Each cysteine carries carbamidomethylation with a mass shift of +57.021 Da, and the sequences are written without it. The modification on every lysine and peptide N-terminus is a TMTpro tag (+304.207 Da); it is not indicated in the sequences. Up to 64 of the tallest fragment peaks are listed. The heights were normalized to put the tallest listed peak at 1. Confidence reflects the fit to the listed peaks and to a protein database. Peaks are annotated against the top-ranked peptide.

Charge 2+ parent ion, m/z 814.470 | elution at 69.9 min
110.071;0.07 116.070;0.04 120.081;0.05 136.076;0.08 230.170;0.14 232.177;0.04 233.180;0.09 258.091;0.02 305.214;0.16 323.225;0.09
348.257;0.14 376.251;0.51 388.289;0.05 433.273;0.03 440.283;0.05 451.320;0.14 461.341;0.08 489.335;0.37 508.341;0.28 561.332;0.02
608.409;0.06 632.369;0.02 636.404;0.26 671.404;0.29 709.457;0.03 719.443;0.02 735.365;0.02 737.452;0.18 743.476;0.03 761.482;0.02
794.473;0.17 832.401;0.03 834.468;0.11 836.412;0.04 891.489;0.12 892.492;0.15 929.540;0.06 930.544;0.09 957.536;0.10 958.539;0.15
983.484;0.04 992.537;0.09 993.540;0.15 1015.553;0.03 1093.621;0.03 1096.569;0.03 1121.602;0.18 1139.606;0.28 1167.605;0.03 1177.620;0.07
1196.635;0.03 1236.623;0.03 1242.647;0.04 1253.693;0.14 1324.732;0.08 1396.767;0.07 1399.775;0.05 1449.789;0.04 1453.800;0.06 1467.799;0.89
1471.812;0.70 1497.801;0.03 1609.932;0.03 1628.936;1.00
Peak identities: y1 +K 451.320, y2 +G 508.341, y3 +Y 671.404, y4 +Y 834.468, y5 +G 891.489, y6 +T 992.537, y7 +F 1139.606, b1 +A 376.251, b2 +I 489.335, b3 +F 636.404, b4 +T 737.452, b5 +G 794.473, b6 +Y 957.536, b8 +YG 1177.620, y7-H2O 1121.602, b4-H2O 719.443, a1 348.257, a2 461.341, a3 608.409, a4 709.457, a6 929.540, immonium F 120.081, immonium Y 136.076, whole tag 305.214
Likeliest peptide: AIFTGYYGK - very high
Formula: C66[13C]14H120N12[15N]4O19; Intensity explained: 45%; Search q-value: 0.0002; Protein match: 2',3'-cyclic-nucleotide 3'-phosphodiesterase (Cnp, P13233); Location: 391-399; Species: Rattus norvegicus

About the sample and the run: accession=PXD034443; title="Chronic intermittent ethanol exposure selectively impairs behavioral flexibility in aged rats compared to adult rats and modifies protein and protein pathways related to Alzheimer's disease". The origin of the sample is Rattus norvegicus. Protease for the digest: trypsin. Measurements were performed with Q Exactive HF as the instrument.